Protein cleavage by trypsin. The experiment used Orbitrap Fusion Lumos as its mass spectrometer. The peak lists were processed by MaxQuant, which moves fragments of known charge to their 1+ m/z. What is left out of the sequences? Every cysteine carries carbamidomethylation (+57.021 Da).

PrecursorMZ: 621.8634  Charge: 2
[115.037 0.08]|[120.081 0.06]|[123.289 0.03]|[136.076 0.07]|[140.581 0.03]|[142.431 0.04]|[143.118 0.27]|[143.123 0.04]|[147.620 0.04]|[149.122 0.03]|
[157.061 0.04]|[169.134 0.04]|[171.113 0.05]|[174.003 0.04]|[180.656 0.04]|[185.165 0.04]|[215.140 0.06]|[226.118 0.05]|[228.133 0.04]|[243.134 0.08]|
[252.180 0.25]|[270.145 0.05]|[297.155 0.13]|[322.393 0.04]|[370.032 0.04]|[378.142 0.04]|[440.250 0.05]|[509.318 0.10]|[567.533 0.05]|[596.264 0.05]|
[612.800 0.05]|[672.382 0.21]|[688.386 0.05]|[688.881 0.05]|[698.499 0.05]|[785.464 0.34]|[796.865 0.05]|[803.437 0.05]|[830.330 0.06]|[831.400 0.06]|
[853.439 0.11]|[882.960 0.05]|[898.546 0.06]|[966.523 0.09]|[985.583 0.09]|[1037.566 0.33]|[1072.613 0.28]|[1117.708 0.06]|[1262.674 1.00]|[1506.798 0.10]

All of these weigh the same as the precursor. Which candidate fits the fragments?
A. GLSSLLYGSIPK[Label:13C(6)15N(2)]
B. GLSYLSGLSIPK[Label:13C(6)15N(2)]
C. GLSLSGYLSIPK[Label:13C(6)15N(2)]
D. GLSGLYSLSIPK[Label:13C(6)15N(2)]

Best fit: A
Matched b and y ions stand at 8 for A, 4 for B, 5 for C and 4 for D.

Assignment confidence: 0.99
Explained peaks: 785.464 is y7, 1072.613 is y10, 143.118 is a2, 252.180 is y2, 672.382 is y6, 509.318 is y5, 985.583 is y9, 136.076 is imm. Y, 898.546 is y8, 171.113 is b2, 440.250 is b5-H2O